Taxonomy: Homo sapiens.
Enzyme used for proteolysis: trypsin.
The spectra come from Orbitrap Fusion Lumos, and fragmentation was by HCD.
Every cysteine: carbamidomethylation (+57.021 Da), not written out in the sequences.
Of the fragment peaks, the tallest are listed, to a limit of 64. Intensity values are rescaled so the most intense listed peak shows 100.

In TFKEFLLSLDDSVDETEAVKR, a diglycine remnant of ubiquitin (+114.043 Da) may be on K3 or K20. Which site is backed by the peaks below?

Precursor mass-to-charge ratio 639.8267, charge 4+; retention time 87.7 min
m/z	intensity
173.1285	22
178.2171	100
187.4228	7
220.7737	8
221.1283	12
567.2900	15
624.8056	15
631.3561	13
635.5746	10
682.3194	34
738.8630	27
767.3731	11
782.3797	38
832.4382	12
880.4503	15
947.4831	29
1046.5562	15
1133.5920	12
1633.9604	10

For y12^2 at 682.3194, y14^2 at 782.3797 and y8 at 947.4831, K3 gives a match and placement on K20 gives none. The location is K3: TFK[GG]EFLLSLDDSVDETEAVKR.

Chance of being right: 0.99
Identified fragments: 221.1283 is a2; 567.2900 is y10^2; 624.8056 is y11^2; 635.5746 is precursor-NH3^4; 682.3194 is y12^2; 738.8630 is y13^2; 767.3731 is b5; 782.3797 is y14^2; 832.4382 is y7; 880.4503 is b6; 947.4831 is y8; 1046.5562 is y9; 1133.5920 is y10